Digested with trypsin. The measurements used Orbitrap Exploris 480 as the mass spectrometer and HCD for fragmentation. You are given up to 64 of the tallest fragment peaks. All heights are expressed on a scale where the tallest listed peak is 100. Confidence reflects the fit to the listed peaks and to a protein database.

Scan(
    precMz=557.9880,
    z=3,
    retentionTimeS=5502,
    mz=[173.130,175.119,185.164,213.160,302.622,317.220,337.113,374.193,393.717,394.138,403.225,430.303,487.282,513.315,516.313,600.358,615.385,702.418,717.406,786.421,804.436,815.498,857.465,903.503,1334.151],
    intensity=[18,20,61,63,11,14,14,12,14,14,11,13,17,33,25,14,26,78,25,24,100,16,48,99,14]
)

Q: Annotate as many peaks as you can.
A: 175.119 y1 +R, 516.313 y4 +EVL, 615.385 y5 +V, 702.418 y6 +S, 815.498 y7 +L, 374.193 b3 +HHV, 487.282 b4 +I, 600.358 b5 +L, 786.421 b7 +GE, 393.717 b7++, 857.465 b8 +A

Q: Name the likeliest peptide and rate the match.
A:
- HHVILGEALSVEVLR	99%